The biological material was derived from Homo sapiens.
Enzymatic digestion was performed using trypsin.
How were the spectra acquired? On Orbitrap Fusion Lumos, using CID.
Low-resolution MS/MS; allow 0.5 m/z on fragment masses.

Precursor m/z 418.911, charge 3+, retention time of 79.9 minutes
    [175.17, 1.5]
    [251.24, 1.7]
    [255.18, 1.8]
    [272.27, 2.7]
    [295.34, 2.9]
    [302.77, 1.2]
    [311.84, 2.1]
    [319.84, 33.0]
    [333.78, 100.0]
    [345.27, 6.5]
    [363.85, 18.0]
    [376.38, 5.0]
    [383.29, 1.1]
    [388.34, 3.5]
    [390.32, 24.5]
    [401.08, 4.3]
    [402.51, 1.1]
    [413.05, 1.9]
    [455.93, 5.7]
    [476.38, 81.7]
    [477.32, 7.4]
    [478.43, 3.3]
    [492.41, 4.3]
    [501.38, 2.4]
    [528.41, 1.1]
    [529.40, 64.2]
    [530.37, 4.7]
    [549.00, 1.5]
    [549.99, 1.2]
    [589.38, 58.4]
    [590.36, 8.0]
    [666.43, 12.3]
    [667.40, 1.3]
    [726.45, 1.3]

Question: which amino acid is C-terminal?
R = arginine.

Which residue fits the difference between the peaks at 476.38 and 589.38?
Observed difference: 113.00. Matching residue: leucine or isoleucine (L/I). Residue mass: 113.08.

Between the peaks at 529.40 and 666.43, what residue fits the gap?
The step is 137.03; histidine (H) has residue mass 137.06 and matches it.

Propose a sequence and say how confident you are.
* (+229.16)-DALHLGFPR (confidence 0.99)

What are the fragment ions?
272.27 -> y2; 476.38 -> y4; 589.38 -> y5; 295.34 -> y5 2+; 726.45 -> y6; 363.85 -> y6 2+; 455.93 -> y8 2+; 345.27 -> b1; 529.40 -> b3; 666.43 -> b4; 333.78 -> b4 2+; 390.32 -> b5 2+; 492.41 -> b7 2+; 388.34 -> a2; 501.38 -> a3; 477.32 -> y4 isotope; 530.37 -> b3 isotope; 590.36 -> y5 isotope; 667.40 -> b4 isotope

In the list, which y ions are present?
y2, y4, y5, y6 and y8.

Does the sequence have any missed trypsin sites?
Missed cleavages: none.

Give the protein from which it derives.
mRNA decay activator protein ZFP36L2 (ZFP36L2, P47974), residues 240 to 248.

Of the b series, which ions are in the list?
b1, b3, b4, b5 and b7.